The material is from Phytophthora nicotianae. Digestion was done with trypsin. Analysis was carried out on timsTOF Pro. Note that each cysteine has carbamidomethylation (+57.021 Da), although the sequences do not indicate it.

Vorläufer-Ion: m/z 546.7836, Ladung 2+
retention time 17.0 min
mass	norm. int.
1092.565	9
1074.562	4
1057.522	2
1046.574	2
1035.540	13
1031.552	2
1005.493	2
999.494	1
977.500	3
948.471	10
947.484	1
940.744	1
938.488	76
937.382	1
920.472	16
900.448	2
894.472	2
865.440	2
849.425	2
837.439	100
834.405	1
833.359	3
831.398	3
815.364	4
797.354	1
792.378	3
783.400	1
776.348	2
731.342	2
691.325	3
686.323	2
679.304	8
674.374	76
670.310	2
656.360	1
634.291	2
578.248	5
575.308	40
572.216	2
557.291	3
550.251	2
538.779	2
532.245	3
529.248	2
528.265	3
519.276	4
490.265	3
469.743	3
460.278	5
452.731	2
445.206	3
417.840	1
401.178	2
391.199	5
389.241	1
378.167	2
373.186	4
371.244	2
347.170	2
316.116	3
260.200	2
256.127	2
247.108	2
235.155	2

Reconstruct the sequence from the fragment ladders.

Precursor: m/z 546.7836; charge: 2+; neutral mass: 1091.553 Da.

y-ion series, C-terminus onward, starting at 19.018 (water plus a proton):
y2 260.200: +241.182 = tentatively K + L/I, order unknown
y3 389.241: +129.041 = E
y4 460.278: +71.037 = A
y5 575.308: +115.030 = D
y6 674.374: +99.066 = V
y7 837.439: +163.065 = Y
y8 938.488: +101.049 = T
y9 1035.540: +97.052 = P
Whole peptide (MH+) minus the last y ion: 57.02 = G

Partial sequence: GPTYVDAE<gap 241.182>.

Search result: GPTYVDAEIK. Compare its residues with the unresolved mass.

Gap 241.182 -> IK (241.179)
Total: 1091.550 Da calculated, 1091.553 Da from the precursor.

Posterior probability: 99%
Fragment matches:
260.200,y2
389.241,y3
460.278,y4
575.308,y5
674.374,y6
837.439,y7
938.488,y8
469.743,y8²⁺
1035.540,y9
256.127,b3
557.291,y5-H2O
656.360,y6-H2O
920.472,y8-H2O
686.323,b7-H2O
815.364,b8-H2O
1092.565,precursor
316.116,int. DAE
378.167,int. YVD